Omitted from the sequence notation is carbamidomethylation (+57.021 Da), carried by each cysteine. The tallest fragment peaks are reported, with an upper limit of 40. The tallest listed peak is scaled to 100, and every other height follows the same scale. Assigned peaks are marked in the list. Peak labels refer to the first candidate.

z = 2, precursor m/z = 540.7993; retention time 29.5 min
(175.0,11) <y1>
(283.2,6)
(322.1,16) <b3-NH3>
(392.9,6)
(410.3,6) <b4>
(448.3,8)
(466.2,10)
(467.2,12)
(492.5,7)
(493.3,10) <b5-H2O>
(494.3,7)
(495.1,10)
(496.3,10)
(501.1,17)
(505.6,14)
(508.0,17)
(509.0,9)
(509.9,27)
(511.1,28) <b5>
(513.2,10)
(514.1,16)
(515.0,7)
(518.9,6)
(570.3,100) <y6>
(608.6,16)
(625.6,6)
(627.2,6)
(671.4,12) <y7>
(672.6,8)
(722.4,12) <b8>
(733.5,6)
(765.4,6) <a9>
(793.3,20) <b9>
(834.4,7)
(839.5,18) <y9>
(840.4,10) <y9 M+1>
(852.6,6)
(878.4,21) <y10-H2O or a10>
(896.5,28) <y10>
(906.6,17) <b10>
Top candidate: [+27.9949]-RGPATPGGALR, 85%
Mods: formylation on the N-terminus; Formula: C45H77N17O14; Calculated mass: 1079.5836 Da; Mass error: +0.4 ppm; Explained intensity: 55%; Bonds covered: 7 of 10; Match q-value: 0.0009; Neutral mass: 1079.584 Da; Order taken from the database: P3-A4, P6-G8

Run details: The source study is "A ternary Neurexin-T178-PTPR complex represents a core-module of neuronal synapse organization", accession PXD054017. The study covers Mus musculus and Rattus norvegicus. Conditions of this sample: material: brain membrane fraction; treatment: affinity purification with anti-GBRA1; method: Orbitrap Elite, CID top10. Cleaved with trypsin. Ion dissociation was performed by CID. Fragment masses are of low resolution, good to about 0.5 m/z.